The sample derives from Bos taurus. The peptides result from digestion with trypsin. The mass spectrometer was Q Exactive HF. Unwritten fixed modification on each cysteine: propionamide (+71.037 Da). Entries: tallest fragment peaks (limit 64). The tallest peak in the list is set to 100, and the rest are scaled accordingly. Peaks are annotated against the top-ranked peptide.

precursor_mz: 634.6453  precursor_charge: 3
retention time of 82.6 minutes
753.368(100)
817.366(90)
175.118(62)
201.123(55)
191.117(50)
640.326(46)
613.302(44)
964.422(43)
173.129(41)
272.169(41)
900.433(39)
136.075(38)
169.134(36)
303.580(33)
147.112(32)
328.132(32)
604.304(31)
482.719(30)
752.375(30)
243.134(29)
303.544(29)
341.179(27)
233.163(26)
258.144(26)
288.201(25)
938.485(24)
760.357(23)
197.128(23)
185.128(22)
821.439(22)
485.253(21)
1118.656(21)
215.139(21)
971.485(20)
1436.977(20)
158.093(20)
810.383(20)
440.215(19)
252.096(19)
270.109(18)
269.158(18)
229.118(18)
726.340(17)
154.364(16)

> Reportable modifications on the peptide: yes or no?
Yes. Present: deamidation on N1 and oxidation on M13.

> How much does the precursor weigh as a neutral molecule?
1900.914 Da, where the mass equals 3 times (m/z − 1.00728).

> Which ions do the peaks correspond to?
| m/z | ion |
|---|---|
| 175.118 | y1 |
| 485.253 | y3 |
| 243.134 | y3^2+ |
| 613.302 | y4 |
| 760.357 | y5 |
| 817.366 | y6 |
| 964.422 | y7 |
| 482.719 | y7^2+ |
| 270.109 | b3 |
| 640.326 | b7 |
| 938.485 | b10 |
| 158.093 | y1-NH3 |
| 753.368 | y6-CH4SO |
| 900.433 | y7-CH4SO |
| 252.096 | b3-H2O |
| 341.179 | int. GPVS |
| 136.075 | Imm-Y |

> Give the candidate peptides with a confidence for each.
N[Deamidated]GPVSIAINAFGM[Oxidation]QFYR, probability 0.98

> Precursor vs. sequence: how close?
The m/z should be 634.6453 in theory, so the error is -0.1 ppm.